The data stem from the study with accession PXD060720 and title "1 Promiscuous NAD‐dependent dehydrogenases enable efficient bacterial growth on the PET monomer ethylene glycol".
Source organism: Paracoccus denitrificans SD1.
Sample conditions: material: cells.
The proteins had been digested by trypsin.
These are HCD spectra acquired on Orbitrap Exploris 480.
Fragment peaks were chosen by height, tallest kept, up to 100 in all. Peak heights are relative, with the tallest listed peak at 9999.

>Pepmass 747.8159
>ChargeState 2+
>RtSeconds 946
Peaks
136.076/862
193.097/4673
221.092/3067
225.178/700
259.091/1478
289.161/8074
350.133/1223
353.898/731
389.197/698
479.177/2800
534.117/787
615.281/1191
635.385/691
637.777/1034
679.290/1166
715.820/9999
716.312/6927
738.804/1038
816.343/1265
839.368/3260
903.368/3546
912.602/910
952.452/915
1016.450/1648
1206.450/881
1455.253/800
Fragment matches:
289.16: y2
903.37: y7
1016.45: y8
637.78: y10++
221.09: b2
350.13: b3
479.18: b4
679.29: b6
816.34: b7
1206.45: b10
615.28: y5-CH4SO
839.37: y7-CH4SO
952.45: y8-CH4SO
193.10: a2
715.82: p-CH4SO++
738.80: p-H2O++
259.09: internal EE
136.08: immonium Y
Ranked matches:
1. GYEELSHM[+15.9949]QDNR - 99%
Error: -2.2 ppm; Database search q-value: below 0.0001; From protein: RNA polymerase sigma factor RpoD (rpoD, A1B9E4); Residues: 266-277; Observed mass: 1493.617 Da